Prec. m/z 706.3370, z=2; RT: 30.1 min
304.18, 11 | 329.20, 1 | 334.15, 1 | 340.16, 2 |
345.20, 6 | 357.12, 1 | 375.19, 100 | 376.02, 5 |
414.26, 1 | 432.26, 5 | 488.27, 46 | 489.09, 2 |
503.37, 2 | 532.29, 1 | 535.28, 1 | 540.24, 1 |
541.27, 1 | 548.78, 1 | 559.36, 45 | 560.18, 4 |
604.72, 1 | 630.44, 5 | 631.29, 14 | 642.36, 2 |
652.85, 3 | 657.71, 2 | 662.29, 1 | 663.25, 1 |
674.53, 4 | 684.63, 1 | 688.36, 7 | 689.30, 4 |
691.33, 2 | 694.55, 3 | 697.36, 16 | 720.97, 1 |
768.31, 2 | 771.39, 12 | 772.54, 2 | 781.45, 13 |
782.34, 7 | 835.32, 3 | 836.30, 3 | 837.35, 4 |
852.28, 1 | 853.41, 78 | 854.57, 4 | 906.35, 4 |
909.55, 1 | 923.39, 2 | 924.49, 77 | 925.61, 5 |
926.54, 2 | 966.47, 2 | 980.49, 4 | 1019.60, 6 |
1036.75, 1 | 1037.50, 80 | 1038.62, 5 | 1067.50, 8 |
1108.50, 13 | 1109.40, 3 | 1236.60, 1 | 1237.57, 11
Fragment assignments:
ion	m/z
y(2)	304.18
y(3)	375.19
y(4)	488.27
y(5)	559.36
y(6)	630.44
y(7)	781.45
y(9)	980.49
y(10)	1067.50
b(1)	345.20
b(2)	432.26
b(3)	503.37
b(4)	631.29
b(5)	782.34
b(6)	853.41
b(7)	924.49
b(8)	1037.50
b(9)	1108.50
b(10)	1237.57
b(6)-H2O	835.32
b(7)-H2O	906.35
b(8)-H2O	1019.60
parent-H2O²⁺	697.36
y(3) iso1	376.02
y(4) iso1	489.09
y(5) iso1	560.18
b(6) iso1	854.57
b(7) iso1	925.61
b(8) iso1	1038.62
b(9) iso1	1109.40
Top hit: (tmt)-DSAQC(triox)AAIAER [very likely, 90%]
Calculated mass: 1410.6612 Da; Mass error: -1.2 ppm; Bonds covered: 10 of 10; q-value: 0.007; Protein match: NudC domain-containing protein 1 (NUDCD1, Q96RS6); Protein's organism: Homo sapiens; Neutral mass: 1410.659 Da; Residues whose order the peaks leave open: none

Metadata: Taxonomy: Homo sapiens. Recorded for this sample: fraction: 2. The digestion used trypsin. Instrument = Orbitrap Fusion Lumos; fragmentation = CID. Fragment m/z values are accurate only to about 0.5.